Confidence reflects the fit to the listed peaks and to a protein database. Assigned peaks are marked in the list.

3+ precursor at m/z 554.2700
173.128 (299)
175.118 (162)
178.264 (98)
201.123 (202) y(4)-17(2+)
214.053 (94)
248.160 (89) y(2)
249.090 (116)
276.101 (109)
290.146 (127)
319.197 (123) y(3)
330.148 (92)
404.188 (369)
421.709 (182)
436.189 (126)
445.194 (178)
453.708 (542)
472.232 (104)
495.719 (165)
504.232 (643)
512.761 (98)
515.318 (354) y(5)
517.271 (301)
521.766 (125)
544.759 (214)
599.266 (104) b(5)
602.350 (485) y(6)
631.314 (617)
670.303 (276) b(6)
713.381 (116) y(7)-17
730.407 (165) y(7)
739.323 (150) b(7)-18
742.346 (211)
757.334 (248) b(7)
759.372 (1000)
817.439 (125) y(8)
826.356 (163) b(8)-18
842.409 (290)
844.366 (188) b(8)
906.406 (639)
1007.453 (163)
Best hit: KPEEDASSSQSPVATK, firm
Modified residues: none
Molecular formula: C68H113N19O29
Monoisotopic mass: 1659.7952 Da
Mass error: -4.2 ppm
Intensity explained: 28%
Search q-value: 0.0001
From protein: Reticulon (RTN1, A0A096NVF6)
Location: 553-568
Precursor neutral mass: 1659.788 Da
Probable co-eluting peptide: VTM(ox)QNLNDR/2 at m/z 553.77, with y(1) 175.118, y(2) 290.146, y(3) 404.188, y(4) 517.271, y(5) 631.314, y(6) 759.372, y(7) 906.406, y(8) 1007.453

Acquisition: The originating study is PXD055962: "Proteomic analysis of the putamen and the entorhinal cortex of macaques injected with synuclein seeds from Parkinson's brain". The sample: organism: Papio (baboon). Digestion of the proteins employed trypsin. Instrument: Orbitrap Fusion Lumos, HCD.